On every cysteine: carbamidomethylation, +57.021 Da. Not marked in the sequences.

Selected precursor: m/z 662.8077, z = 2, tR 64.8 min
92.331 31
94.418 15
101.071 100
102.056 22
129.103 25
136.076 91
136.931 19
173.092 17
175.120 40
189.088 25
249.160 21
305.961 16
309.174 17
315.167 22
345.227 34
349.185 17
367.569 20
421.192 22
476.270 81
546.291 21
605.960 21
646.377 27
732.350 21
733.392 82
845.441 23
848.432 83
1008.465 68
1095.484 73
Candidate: AGTSCDSGIMGLR
Probability correct: 0.99
PTMs: only the fixed ones
Chemical formula: C51H89N17O20S2
Error: +7.3 ppm
Intensity explained: 58%
Backbone bonds with an ion: 8 of 12
Organism: Mus musculus
Neutral mass: 1323.601 Da
Ion assignments: 101.071 is a2+; 175.120 is y1+; 189.088 is int TS; 345.227 is y3+; 476.270 is y4+; 646.377 is y6+; 733.392 is y7+; 848.432 is y8+; 1008.465 is y9+; 1095.484 is y10+

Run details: Biological source: Mus musculus. Conditions of this sample: strain: A20; tumor type: B cell lymphoma; extract: membrane-enriched fraction. Protease used: trypsin. The spectra come from Q Exactive, and fragmentation was by HCD.